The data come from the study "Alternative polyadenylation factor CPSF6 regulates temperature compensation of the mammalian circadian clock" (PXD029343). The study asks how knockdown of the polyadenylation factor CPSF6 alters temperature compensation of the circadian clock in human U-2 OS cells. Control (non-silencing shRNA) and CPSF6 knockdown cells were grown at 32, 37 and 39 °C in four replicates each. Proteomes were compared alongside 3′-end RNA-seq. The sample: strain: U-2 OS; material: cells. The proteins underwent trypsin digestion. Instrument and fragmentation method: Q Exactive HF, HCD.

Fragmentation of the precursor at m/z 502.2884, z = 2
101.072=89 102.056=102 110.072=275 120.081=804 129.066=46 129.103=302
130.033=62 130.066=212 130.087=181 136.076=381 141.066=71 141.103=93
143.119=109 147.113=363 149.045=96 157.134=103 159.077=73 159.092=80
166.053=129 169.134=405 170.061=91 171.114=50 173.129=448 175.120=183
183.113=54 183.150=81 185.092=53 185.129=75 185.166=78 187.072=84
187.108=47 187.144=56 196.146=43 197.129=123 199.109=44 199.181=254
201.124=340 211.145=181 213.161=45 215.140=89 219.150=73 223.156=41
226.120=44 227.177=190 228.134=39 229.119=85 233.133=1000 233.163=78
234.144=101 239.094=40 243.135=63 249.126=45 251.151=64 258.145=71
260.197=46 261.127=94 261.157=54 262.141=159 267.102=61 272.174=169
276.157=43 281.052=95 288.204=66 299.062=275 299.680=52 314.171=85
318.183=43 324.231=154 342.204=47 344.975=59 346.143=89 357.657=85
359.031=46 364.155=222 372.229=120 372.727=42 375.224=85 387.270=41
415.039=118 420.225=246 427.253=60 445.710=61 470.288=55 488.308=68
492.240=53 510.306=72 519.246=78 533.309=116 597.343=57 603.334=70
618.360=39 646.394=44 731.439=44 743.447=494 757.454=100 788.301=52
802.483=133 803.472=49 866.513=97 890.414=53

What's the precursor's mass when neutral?
The calculation (m/z − 1.00728) × 2 returns 1002.562 Da.

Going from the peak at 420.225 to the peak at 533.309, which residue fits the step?
The separation is 113.084, consistent with leucine or isoleucine (L/I) at residue mass 113.084.

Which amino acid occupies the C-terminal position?
K, that is, lysine.

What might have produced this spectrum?
M(ox)LPLIWSK (prob. 99%)

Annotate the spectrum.
129.103: y1-H2O+; 130.087: y1-NH3+; 147.113: y1+; 159.092: imm W; 197.129: b2-CH4SO+; 233.133: a2+; 234.144: y2+; 261.127: b2+; 324.231: LPL internal; 372.229: y6++; 420.225: y3+; 470.288: prec-CH4SO++; 510.306: PLIW internal; 533.309: y4+; 597.343: PLIWS internal; 646.394: y5+; 743.447: y6+

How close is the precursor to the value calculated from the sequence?
That is an error of +5.0 ppm, since the calculated m/z is 502.2859.

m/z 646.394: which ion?
m/z 646.394, ion y5+, the last 5 residues (LIWSK), charge 1+.